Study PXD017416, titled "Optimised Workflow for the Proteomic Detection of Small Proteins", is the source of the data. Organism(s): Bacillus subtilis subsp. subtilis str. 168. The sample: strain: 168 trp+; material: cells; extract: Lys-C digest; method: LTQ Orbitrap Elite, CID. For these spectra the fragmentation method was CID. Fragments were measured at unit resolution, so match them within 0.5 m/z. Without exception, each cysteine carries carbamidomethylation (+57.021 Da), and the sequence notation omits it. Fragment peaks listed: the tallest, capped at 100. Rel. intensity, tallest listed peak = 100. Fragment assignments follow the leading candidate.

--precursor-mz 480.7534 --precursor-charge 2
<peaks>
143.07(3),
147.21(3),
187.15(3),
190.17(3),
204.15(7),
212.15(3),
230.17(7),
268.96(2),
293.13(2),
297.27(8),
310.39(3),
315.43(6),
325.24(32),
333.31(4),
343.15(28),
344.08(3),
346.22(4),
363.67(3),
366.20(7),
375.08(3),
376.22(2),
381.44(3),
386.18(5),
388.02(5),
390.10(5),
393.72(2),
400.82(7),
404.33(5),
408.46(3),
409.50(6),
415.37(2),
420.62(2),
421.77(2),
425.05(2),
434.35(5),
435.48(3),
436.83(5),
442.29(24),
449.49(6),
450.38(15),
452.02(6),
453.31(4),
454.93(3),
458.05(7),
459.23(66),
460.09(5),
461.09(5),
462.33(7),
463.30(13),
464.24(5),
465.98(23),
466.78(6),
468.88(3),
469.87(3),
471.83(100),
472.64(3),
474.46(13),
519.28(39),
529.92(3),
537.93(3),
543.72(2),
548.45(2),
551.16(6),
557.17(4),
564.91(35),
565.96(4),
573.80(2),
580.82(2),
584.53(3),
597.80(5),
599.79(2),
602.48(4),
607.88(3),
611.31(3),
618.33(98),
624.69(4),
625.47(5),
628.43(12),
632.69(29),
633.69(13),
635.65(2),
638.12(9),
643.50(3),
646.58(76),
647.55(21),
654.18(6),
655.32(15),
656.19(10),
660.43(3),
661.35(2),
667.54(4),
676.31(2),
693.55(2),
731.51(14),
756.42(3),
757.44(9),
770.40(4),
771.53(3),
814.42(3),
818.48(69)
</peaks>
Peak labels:
- y1 +K, 147.21
- y2 +G, 204.15
- y3 +E, 333.31
- y4 +A, 404.33
- y5 +D, 519.28
- y6 +V, 618.33
- y7 +I, 731.51
- y8 +S, 818.48
- b1 +(+43.01)-V, 143.07
- b2 +S, 230.17
- b3 +I, 343.15
- b4 +V, 442.29
- b6 +DA, 628.43
- b7 +E, 757.44
- b8 +G, 814.42
- y2-NH3, 187.15
- b2-H2O, 212.15
- b3-H2O, 325.24
- prec-H2O²⁺, 471.83
Candidate: (+43.01)-VSIVDAEGK - probable
Mods: carbamylation on the N-terminus
Molecular formula: C40H69N11O16
Monoisotopic mass: 959.4924 Da
Error: -0.1 ppm
Explained intensity: 44%
Bonds covered: 8 of 8
Protein match: Flagellar basal-body rod protein FlgG (flgG, P23446)